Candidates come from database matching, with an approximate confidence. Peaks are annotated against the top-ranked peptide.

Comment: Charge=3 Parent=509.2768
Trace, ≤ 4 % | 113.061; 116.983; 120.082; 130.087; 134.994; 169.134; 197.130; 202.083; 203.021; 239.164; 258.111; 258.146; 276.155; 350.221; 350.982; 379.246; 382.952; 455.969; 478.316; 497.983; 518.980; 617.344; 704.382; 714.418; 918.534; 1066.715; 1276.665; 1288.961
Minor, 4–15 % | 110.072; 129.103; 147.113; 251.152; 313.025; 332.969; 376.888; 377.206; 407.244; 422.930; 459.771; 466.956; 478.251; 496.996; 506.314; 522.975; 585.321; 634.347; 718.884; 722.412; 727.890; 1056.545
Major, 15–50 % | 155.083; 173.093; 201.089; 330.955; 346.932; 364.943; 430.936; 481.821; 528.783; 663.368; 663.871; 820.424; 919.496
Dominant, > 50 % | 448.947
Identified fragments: {"a2": 173.093, "y7": 820.424, "y12^2+ 13C": 663.871, "y8": 919.496, "y12^2+": 663.368, "b2": 201.089, "y9^2+": 528.783, "y6": 634.347, "internal GVLH": 407.244, "y10^2+": 585.321, "y4": 478.251, "y1-18": 129.103, "imm(H)": 110.072, "y9": 1056.545, "y13^2+": 727.890, "y13-18^2+": 718.884, "y1": 147.113, "y3": 377.206, "y2-18": 258.146, "y1-17": 130.087, "internal VLH": 350.221, "y2": 276.155, "b3": 258.111}
Putative peptide: AEGVLHVWGVTTEK - 0.99
PTMs: none; Formula: C69H108N18O21; Calculated mass: 1524.7936 Da; Source protein: Interferon gamma receptor 1 (IFNGR1, P15260); Species: Homo sapiens; Residues the ladder does not order: G9-V10

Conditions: The analysed material came from Homo sapiens. Fragmentation technique: HCD.